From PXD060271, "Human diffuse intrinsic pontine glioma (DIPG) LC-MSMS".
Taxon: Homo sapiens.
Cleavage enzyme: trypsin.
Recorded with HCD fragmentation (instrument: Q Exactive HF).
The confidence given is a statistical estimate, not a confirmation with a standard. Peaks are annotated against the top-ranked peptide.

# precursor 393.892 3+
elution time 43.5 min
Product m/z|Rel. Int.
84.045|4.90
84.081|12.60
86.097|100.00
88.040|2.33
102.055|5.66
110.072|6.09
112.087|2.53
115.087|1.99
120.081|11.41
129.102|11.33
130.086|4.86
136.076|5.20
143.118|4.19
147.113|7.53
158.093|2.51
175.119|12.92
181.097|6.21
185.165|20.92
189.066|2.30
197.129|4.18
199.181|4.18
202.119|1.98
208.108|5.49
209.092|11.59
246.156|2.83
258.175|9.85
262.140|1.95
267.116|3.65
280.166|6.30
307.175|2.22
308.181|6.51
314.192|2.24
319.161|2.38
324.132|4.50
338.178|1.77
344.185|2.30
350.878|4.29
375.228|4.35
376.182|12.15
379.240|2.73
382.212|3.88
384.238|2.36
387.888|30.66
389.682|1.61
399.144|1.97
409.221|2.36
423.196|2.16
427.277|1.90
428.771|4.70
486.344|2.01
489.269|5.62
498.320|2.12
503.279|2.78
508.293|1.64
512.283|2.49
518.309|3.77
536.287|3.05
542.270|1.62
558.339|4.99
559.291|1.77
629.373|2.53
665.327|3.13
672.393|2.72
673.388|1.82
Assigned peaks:
175.119  y1 +R
258.175  y4++ +ALR
379.240  y6++ +IE
428.771  y7++ +V
350.878  y8+++ +H(+57.02)
324.132  b2 +EH(+57.02)
423.196  b3 +V
536.287  b4 +I
665.327  b5 +E
503.279  b8++ +ALR
158.093  y1-NH3
314.192  y2-NH3
427.277  y3-NH3
498.320  y4-NH3
102.055  a1
508.293  a4
387.888  precursor-H2O+++
84.045  Imm-E-H2O
86.097  Imm-L/I
110.072  Imm-H
112.087  Imm-R-NH3
Shortlist:
* EH(+57.02)VIEALRR - 20%
* (+57.02)-EHVIEALRR - 10%
* E(+57.02)HVIEALRR - 5%
* another sequence or form - 65%
Precursor neutral mass: 1178.654 Da